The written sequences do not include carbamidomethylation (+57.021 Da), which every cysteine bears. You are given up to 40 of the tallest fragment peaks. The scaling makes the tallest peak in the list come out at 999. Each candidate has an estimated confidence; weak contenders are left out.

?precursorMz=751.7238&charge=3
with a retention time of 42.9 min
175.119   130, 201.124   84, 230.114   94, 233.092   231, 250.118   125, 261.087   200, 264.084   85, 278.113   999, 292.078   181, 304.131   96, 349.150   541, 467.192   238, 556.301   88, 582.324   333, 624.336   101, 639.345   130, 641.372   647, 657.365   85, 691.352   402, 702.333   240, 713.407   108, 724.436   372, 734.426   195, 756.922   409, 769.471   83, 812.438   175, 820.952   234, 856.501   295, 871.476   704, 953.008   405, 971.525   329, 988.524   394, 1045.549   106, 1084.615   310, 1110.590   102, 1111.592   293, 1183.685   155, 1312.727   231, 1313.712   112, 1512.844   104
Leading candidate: YNAYTQSIEVLDSKPQIQR (99%)
Modifications: none | Calculated mass: 2252.1437 Da | Precursor mass error: +2.6 ppm | Backbone bonds with an ion: 15 of 18 | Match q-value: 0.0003 | Protein: phenylalanine 4-monooxygenase (PSYICH_LOCUS2991, A0A9P0G8Q8) | Species: Psylliodes chrysocephalus | Measured neutral mass: 2252.150 Da
Labelled peaks:
175.119   130 [y1], 201.124   84 [SI internal], 230.114   94 [TQ internal], 233.092   231 [unassigned], 250.118   125 [a2], 261.087   200 [b2-NH3], 264.084   85 [unassigned], 278.113   999 [b2], 292.078   181 [unassigned], 304.131   96 [unassigned], 349.150   541 [b3], 467.192   238 [unassigned], 556.301   88 [unassigned], 582.324   333 [unassigned], 624.336   101 [unassigned], 639.345   130 [unassigned], 641.372   647 [y5], 657.365   85 [unassigned], 691.352   402 [unassigned], 702.333   240 [unassigned], 713.407   108 [y12^2], 724.436   372 [unassigned], 734.426   195 [unassigned], 756.922   409 [y13^2], 769.471   83 [y6], 812.438   175 [y14-NH3^2], 820.952   234 [y14^2], 856.501   295 [y7], 871.476   704 [y15^2], 953.008   405 [y16^2], 971.525   329 [y8], 988.524   394 [y17^2], 1045.549   106 [y18^2], 1084.615   310 [y9], 1110.590   102 [unassigned], 1111.592   293 [unassigned], 1183.685   155 [y10], 1312.727   231 [y11], 1313.712   112 [unassigned], 1512.844   104 [y13]

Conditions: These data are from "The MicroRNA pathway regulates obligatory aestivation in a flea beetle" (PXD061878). Sample organism: Psylliodes chrysocephalus. The study asks whether the microRNA pathway regulates obligatory summer dormancy (aestivation) in the cabbage stem flea beetle. Female adults fed dsRNA against Dicer-1 and Drosha, or control dsRNA against GFP, were sampled before aestivation (5 days) and during aestivation (15 days), with controls also at 30 days. Whole-body proteomes were compared by label-free quantification. Peptides were produced with trypsin as the protease. Instrument: Q Exactive (fragmentation by HCD).